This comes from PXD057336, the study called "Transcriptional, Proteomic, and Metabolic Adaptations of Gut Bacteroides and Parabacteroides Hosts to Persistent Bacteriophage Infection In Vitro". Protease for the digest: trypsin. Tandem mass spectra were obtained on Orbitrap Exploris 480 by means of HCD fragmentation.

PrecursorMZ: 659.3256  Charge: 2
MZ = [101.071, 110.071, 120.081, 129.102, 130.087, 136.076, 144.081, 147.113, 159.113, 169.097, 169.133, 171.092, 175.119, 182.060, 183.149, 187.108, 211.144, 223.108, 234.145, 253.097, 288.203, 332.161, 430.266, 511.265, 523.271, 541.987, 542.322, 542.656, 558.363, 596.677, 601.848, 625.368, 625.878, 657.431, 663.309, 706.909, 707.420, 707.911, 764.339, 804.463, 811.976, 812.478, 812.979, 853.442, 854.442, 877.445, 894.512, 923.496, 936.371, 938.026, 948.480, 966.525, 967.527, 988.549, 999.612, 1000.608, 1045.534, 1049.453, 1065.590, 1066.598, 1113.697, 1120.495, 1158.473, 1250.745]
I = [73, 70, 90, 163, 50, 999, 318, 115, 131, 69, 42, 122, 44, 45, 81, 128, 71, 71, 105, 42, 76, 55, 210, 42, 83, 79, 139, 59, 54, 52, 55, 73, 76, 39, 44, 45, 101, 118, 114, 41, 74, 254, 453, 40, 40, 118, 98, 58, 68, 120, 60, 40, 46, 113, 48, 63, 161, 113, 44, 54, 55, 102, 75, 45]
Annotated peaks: 175.119 -> y1; 288.203 -> y2; 663.309 -> y5; 877.445 -> y7; 948.480 -> y8; 1045.534 -> y9; 523.271 -> y9^2
Leading candidate: TGNPALTMEDLR
Confidence in the match: 90%
PTMs: none; Elemental formula: C54H92N16O20S; Theoretical neutral mass: 1316.6395 Da; Backbone bonds with an ion: 6 of 11; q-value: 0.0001; From protein: Valine--tRNA ligase (valS, A0A412YI93); Location: 440-451; Organism: Bacteroides intestinalis